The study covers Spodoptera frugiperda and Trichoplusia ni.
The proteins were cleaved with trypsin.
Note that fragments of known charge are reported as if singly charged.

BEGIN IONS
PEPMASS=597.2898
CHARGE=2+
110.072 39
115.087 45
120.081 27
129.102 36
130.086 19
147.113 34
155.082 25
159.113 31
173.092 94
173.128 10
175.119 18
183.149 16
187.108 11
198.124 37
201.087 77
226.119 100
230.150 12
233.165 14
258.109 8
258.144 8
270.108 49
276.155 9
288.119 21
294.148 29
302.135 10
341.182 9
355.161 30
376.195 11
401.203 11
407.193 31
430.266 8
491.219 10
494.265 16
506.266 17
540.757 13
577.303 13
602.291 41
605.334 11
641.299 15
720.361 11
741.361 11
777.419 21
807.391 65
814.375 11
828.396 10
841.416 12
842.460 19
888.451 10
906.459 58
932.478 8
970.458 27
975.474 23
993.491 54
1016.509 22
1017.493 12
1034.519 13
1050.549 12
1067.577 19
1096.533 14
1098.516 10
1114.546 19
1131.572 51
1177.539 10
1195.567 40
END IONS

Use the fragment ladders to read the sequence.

The precursor at m/z 597.2898, charge 2+, has a neutral mass of 1192.565 Da.

y ladder as read from the C-terminus, with water plus a proton (19.018) as the base:
y1 147.113: +128.095 = K
y2 276.155: +129.042 = E
y3 407.193: +131.038 = M
y4 506.266: +99.073 = V
y5 605.334: +99.068 = V
y6 720.361: +115.027 = D
y7 807.391: +87.030 = S
y8 906.459: +99.068 = V
y9 993.491: +87.032 = S
Subtract the last y ion from the whole peptide (MH+): 200.08 = a gap, perhaps A + E

The b series is read from the N-terminus and starts from a proton (1.007):
b2 201.087: +200.080 = a gap, perhaps A + E
b3 288.119: +87.032 = S

The steps fix [200.080 Da]SVSDVVMEK, where a mass stands for residues that they leave open.

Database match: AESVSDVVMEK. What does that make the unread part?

200.080 Da is AE, whose residues add up to 200.080.
Whole peptide: calculated 1192.565 Da, measured 1192.565.

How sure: 0.99
Annotated peaks: [(173.092, "a2"), (201.087, "b2"), (807.391, "y7"), (906.459, "y8"), (993.491, "y9"), (270.108, "b3-H2O"), (129.102, "y1-H2O"), (147.113, "y1"), (407.193, "y3"), (975.474, "y9-H2O"), (288.119, "b3"), (130.086, "y1-NH3"), (506.266, "y4"), (720.361, "y6"), (401.203, "internal VSDV"), (605.334, "y5"), (302.135, "internal VSD"), (888.451, "y8-H2O"), (276.155, "y2"), (258.144, "y2-H2O")]